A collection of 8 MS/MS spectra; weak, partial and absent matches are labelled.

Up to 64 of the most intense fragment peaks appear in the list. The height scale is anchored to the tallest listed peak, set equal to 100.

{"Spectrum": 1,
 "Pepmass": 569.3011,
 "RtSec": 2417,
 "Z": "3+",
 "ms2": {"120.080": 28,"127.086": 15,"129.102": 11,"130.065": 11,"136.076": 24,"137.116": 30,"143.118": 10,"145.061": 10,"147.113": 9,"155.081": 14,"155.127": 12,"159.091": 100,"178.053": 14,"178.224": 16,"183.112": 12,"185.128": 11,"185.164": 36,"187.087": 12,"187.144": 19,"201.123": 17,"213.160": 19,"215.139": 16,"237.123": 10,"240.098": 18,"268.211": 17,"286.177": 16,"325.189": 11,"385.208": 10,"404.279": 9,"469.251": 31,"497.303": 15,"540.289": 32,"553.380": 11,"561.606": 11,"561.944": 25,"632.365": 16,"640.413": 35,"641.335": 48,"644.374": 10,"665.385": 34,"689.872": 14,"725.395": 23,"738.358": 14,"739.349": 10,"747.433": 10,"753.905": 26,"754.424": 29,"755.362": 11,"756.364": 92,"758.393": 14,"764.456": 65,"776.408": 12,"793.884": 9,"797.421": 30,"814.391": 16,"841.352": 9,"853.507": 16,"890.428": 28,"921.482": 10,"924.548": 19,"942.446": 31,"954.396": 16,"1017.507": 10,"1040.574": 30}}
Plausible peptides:
- GPIK(+8)FNVWDTAGQEK(+8) (0.99)
Fragment annotation:
120.08 immonium F
127.09 a2+
137.12 y1-H2O+
155.08 b2+
155.13 y1+
159.09 immonium W
404.28 b4+
469.25 y4+
540.29 y5+
641.34 y6+
665.39 b6+
738.36 y7-H2O+
747.43 b7-NH3+
756.36 y7+
764.46 b7+
776.41 y13++
942.45 y8+

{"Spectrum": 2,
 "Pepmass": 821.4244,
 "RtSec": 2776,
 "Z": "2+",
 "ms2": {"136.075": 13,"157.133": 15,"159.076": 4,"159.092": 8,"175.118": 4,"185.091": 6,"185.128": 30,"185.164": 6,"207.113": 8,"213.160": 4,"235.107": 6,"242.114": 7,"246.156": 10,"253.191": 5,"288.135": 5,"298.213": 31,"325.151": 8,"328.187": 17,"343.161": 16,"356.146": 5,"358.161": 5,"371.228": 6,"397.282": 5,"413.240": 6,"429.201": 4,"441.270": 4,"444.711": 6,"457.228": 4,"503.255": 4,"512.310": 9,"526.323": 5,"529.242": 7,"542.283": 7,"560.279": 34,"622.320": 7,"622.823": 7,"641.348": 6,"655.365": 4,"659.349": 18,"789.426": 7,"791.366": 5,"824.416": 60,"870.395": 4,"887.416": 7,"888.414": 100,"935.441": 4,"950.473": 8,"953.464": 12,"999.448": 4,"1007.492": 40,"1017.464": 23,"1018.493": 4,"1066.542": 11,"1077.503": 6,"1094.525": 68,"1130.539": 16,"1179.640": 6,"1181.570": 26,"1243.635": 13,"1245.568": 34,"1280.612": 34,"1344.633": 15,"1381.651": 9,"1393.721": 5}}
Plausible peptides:
- AILVDLEPGTM(ox)DSVR(+10) (0.95)
Fragment annotation:
157.13 a2+
185.13 b2+
298.21 b3+
328.19 LVD internal
358.16 DLE internal
371.23 y3+
397.28 b4+
441.27 ILVD internal
444.71 y8++
457.23 VDLE internal
512.31 b5+
789.43 parent-CH4SO++
791.37 y7+
824.42 y8-CH4SO+
870.40 y8-H2O+
888.41 y8+
953.46 y9-CH4SO+
999.45 y9-H2O+
1017.46 y9+
1066.54 y10-CH4SO+
1130.54 y10+
1181.57 y11-CH4SO+
1245.57 y11+
1344.63 y12+
1393.72 y13-CH4SO+

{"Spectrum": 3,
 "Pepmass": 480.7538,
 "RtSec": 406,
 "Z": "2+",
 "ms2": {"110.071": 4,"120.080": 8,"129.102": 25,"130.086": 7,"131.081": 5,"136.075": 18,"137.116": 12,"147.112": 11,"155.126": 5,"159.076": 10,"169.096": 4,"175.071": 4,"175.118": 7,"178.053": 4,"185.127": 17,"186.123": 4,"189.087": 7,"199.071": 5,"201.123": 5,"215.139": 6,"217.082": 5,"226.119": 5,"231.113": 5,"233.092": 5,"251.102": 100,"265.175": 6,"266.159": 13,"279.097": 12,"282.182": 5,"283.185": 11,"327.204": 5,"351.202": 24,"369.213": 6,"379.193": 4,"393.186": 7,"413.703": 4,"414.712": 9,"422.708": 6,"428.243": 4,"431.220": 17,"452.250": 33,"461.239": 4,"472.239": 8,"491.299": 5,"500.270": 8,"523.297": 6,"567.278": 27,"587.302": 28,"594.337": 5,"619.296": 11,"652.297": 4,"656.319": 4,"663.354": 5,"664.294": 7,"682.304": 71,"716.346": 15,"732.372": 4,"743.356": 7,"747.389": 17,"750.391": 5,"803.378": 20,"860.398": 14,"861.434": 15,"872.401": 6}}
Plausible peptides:
- VNKDDIQ(deam)K (0.70)
Fragment annotation:
129.10 y1-H2O+
130.09 y1-NH3+
147.11 y1+
186.12 a2+
422.71 y7-NH3++
431.22 y7++
472.24 parent-NH3++
619.30 y5+
747.39 y6+
861.43 y7+

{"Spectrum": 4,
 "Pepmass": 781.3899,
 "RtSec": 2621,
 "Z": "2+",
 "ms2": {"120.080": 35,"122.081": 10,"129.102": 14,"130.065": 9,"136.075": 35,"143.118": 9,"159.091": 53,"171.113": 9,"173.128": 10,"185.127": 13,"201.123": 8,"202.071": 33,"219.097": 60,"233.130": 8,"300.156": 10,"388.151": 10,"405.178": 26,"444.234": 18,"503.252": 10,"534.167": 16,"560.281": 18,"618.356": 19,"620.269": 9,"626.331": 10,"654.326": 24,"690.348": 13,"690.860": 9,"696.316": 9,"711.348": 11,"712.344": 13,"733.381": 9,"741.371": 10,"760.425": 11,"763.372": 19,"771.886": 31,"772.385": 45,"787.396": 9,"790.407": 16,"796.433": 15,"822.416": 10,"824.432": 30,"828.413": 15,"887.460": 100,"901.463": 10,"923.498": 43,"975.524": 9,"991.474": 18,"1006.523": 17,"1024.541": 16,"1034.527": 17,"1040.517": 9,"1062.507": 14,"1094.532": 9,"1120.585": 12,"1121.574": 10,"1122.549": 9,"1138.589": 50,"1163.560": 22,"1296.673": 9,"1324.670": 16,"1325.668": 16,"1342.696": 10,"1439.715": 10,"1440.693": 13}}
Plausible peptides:
- GLEVTAYSPLGSSDR(+10) (0.90)
Fragment annotation:
136.08 immonium Y
143.12 a2+
171.11 b2+
185.13 y1+
300.16 b3+
741.37 y7+
772.39 parent-H2O++
828.41 y8+
991.47 y9+
1062.51 y10+
1163.56 y11+

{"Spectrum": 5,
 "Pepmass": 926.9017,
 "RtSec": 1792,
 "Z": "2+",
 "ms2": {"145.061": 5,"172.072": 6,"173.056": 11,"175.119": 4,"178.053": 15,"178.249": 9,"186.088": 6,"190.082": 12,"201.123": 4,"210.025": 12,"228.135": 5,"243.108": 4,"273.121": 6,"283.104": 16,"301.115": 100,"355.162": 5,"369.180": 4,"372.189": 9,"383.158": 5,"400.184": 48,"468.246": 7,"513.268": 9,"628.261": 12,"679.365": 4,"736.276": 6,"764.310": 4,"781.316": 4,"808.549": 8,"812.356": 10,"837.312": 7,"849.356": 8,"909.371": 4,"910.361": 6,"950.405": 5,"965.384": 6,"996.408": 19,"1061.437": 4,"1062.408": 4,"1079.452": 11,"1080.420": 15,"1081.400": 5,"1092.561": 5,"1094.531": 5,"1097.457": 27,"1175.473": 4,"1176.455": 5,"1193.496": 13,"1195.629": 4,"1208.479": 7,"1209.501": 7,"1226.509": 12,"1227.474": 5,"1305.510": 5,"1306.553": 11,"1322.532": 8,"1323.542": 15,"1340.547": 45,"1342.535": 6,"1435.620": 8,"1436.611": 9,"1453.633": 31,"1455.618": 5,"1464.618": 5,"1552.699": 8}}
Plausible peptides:
- DGQVINETSQH(ox)HDDLE (0.70)
Fragment annotation:
145.06 a2+
173.06 b2+
186.09 GQ internal
228.14 QV internal
273.12 a3+
283.10 b3-H2O+
301.12 b3+
372.19 a4+
383.16 b4-NH3+
400.18 b4+
513.27 b5+
628.26 y5+
781.32 y6+
909.37 y7+
996.41 y8+
1079.45 y9-H2O+
1080.42 y9-NH3+
1097.46 y9+
1208.48 y10-H2O+
1226.51 y10+
1322.53 y11-H2O+
1340.55 y11+
1435.62 y12-H2O+
1436.61 y12-NH3+
1453.63 y12+
1552.70 y13+

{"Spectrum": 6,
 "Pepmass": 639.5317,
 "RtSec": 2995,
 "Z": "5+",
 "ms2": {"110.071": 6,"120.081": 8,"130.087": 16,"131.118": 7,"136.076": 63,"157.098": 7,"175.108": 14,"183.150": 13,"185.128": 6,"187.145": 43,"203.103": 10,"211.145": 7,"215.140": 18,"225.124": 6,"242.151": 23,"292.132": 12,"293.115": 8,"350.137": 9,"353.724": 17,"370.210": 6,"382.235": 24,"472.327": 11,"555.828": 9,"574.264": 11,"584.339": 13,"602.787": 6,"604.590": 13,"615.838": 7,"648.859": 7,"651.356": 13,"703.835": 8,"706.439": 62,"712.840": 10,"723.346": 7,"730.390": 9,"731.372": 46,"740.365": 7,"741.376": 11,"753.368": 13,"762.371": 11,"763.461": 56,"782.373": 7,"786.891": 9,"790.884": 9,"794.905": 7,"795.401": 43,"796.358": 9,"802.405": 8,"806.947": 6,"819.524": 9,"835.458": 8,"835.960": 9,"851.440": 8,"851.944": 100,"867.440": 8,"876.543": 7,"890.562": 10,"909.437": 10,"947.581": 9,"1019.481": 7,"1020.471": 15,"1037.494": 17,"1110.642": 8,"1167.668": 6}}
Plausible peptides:
- TTGIVM(ox)D(-h2o)SGDGVTHIVPIYEGYALPHAILR (0.10)
- TTGIVM(ox)DSGD(-h2o)GVTHIVPIYEGYALPHAILR (0.10)
- TTGIVM(ox)DSGDGVT(-h2o)HIVPIYEGYALPHAILR (0.05)
- TTGIVM(ox)DS(-h2o)GDGVTHIVPIYEGYALPHAILR (0.05)
These differ only in where the modification sits.
Fragment annotation for the first candidate:
110.07 immonium H
136.08 immonium Y
175.11 a2+
203.10 b2+
292.13 GYA internal
350.14 YEG internal
353.72 y6++
472.33 y4+
555.83 y10++
706.44 y6+
806.95 y14++
819.52 y7+
890.56 y8+
1110.64 y10+

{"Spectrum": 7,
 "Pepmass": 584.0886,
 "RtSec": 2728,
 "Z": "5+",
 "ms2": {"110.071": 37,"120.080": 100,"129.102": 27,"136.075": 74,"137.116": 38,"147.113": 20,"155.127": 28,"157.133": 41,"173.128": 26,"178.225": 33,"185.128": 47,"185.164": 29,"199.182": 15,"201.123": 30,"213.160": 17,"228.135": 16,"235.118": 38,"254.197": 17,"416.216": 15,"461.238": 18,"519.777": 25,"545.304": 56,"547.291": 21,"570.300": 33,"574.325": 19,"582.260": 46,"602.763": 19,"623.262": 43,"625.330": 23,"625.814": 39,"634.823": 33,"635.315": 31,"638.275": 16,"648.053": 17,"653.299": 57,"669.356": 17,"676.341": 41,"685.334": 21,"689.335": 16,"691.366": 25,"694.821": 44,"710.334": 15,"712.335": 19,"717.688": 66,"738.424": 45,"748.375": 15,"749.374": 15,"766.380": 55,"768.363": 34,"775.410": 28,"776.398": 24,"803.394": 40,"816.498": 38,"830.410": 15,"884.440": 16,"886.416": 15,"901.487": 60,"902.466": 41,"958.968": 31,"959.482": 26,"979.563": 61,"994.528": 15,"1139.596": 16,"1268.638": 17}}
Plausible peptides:
- LATDK(+8)NDPHLC(cam)DFIETHYLNEQVK(+8) (0.99)
Fragment annotation:
110.07 immonium H
120.08 immonium F
136.08 immonium Y
137.12 y1-H2O+
155.13 y1+
157.13 a2+
185.13 b2+
228.14 LN internal
235.12 PH internal
254.20 y2+
461.24 y11+++
519.78 y8++
570.30 y9++
623.26 PHLC(cam)D internal
625.33 y5+
625.81 y10-H2O++
634.82 y10++
685.33 y16+++
691.37 y11++
694.82 b12++
717.69 y17+++
738.42 y6+
748.38 b7-H2O+
766.38 b7+
768.36 b13++
901.49 y7+
958.97 y15++
1139.60 y9+
1268.64 y10+

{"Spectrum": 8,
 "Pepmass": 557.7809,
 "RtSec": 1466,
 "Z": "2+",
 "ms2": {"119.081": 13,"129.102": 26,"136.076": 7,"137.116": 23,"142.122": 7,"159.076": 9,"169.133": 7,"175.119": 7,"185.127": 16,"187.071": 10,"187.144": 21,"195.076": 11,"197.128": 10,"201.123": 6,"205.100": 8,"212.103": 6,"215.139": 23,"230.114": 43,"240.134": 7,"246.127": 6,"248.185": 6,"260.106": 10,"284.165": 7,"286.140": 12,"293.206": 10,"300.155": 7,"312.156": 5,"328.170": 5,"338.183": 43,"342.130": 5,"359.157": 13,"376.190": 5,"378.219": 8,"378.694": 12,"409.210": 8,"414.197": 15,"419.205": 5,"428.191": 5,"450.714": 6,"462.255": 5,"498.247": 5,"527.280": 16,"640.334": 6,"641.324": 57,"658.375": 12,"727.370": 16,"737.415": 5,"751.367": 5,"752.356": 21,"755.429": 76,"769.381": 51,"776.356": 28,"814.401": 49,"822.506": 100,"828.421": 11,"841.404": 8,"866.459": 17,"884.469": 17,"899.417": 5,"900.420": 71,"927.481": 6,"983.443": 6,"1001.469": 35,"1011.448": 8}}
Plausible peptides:
- LTMQNLNDR(+10) (0.70)
- ITMQNLNDR(+10) (0.30)
I/L variants: identical fragment masses.
Fragment annotation for the first candidate:
185.13 y1+
187.14 a2+
197.13 b2-H2O+
215.14 b2+
300.16 y2+
312.16 y5-H2O++
328.17 b3-H2O+
376.19 y6-H2O++
414.20 y3+
450.71 y7++
527.28 y4+
641.32 y5+
751.37 y6-H2O+
752.36 y6-NH3+
769.38 y6+
900.42 y7+
1001.47 y8+

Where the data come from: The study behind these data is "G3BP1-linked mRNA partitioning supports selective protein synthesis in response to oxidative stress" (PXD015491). The specimen is from Homo sapiens. The study asks how the stress granule nucleator G3BP1 partitions mRNAs and proteins under arsenite-induced oxidative stress in prostate cancer PC-3 cells. For proteomics, APEX proximity labelling compared heavy SILAC cells expressing APEX-G3BP1 with light SILAC cells expressing empty APEX vector, with or without arsenite. Biotinylated proteins were pulled down with streptavidin and the light and heavy samples were mixed per run. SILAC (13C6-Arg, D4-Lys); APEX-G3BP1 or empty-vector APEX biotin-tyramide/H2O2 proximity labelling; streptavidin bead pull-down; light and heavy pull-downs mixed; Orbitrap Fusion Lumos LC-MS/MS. Sample details: strain: PC-3; material: cells; extract: streptavidin pull-down of APEX-biotinylated proteins; silac mix: light empty-vector APEX control and heavy APEX-G3BP1. Proteolysis was carried out with trypsin. Acquisition details: instrument Orbitrap Fusion Lumos, fragmentation HCD.